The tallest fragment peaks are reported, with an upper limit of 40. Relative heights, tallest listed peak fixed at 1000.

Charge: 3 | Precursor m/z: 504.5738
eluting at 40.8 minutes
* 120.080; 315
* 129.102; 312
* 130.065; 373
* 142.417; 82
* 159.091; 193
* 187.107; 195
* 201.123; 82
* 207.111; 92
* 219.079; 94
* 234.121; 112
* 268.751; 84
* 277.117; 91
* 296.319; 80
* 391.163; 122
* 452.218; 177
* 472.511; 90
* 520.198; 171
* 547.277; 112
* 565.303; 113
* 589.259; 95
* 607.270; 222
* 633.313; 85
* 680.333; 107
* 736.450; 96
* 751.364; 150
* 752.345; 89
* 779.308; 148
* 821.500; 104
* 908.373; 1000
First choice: NFEELQADLAM[Oxidation]SK
Probability: 0.99
Modifications: oxidation on M11 | Calculated mass: 1510.6974 Da | Precursor mass error: +1.5 ppm | Share of listed intensity explained: 32% | Backbone bonds with an ion: 6 of 12 | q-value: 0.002 | Source protein: HoloCentric chromosome binding Protein (hcp-1, O76447) | Protein positions: 670-682 | Residues the ladder does not order: N1-E3, L5-Q6, A10-K13
Peak labels:
120.080 immonium F
129.102 y1-H2O
234.121 a2
391.163 b3
452.218 y4
520.198 b4
565.303 y5
680.333 y6
751.364 y7

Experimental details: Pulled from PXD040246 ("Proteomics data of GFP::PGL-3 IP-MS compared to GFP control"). The sample originates from Caenorhabditis elegans. Experimental condition: material: embryos; treatment: heat stress (26 °C); extract: GFP-Trap immunoprecipitation. Enzyme: trypsin. These are HCD spectra acquired on Orbitrap Exploris 480.